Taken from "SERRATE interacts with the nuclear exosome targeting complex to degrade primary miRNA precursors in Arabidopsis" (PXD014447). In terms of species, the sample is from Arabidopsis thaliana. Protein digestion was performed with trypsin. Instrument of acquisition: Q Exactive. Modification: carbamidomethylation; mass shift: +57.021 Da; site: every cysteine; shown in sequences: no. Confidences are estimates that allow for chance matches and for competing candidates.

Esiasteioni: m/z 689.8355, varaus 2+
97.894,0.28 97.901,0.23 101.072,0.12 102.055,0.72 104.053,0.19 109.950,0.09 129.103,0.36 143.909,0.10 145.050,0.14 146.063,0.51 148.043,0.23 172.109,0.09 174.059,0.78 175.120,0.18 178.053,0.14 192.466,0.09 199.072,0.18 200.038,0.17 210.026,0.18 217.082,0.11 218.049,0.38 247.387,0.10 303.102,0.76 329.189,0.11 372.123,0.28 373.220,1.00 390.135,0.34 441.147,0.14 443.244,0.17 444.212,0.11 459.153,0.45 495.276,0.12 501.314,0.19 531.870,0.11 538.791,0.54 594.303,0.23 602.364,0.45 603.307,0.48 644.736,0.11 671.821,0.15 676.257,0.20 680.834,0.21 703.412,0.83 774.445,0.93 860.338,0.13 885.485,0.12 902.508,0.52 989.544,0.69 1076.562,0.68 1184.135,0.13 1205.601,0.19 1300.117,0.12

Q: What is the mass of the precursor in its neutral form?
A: 1377.656 Da, i.e. (m/z − 1.00728) × 2.

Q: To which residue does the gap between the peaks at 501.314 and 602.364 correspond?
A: Subtraction gives 101.050, which matches the residue mass of threonine (T) (101.048).

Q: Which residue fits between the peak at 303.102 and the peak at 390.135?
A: A gap of 87.033 fits serine (S), residue mass 87.032.

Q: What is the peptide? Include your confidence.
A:
1. [+42.0106]-MESSQATTKPTR: confident

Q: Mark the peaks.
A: 175.12 = y1 | 373.22 = y3 | 501.31 = y4 | 602.36 = y5 | 703.41 = y6 | 774.45 = y7 | 902.51 = y8 | 989.54 = y9 | 495.28 = y9 2+ | 1076.56 = y10 | 538.79 = y10 2+ | 1205.60 = y11 | 603.31 = y11 2+ | 174.06 = b1 | 303.10 = b2 | 390.14 = b3 | 676.26 = b6 | 885.49 = y8-NH3 | 443.24 = y8-NH3 2+ | 594.30 = y11-H2O 2+ | 372.12 = b3-H2O | 459.15 = b4-H2O | 860.34 = b8-H2O | 146.06 = a1 | 680.83 = prec-H2O 2+ | 199.07 = int(ES-H2O) | 217.08 = int(ES) | 101.07 = imm(Q) | 102.06 = imm(E) | 104.05 = imm(M)

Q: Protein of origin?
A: Probable histone H2A.5 (At5g27670, Q94F49), residues 1 to 12.